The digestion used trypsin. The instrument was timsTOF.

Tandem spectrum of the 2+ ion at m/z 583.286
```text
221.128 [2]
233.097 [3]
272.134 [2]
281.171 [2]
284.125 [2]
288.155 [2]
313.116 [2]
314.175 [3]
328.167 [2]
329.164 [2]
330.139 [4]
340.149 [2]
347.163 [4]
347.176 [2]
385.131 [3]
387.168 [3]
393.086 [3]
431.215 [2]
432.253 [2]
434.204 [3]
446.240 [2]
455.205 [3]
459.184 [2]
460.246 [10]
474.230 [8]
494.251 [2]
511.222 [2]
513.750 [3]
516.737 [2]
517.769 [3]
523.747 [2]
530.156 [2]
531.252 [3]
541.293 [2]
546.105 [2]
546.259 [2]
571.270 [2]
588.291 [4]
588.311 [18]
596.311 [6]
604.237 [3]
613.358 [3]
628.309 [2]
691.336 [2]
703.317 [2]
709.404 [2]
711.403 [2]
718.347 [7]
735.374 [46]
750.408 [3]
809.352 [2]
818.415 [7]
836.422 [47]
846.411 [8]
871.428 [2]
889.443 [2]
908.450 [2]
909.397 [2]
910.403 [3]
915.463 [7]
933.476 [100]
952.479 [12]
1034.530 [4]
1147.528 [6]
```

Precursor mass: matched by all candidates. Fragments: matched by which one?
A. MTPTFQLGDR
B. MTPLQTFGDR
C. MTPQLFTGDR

The answer is A. Ion matches (b and y): 9 for A, 6 for B and 7 for C.

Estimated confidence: very high, 99%
Explained peaks: {"b2": 233.097, "y2-H2O": 272.134, "y3-NH3": 330.139, "y3": 347.163, "int FQLG": 446.240, "y4": 460.246, "int PTFQ": 474.230, "y9²⁺": 517.769, "y5": 588.311, "y6-NH3": 718.347, "y6": 735.374, "y7-H2O": 818.415, "y7": 836.422, "y8-H2O": 915.463, "y8": 933.476, "y9": 1034.530}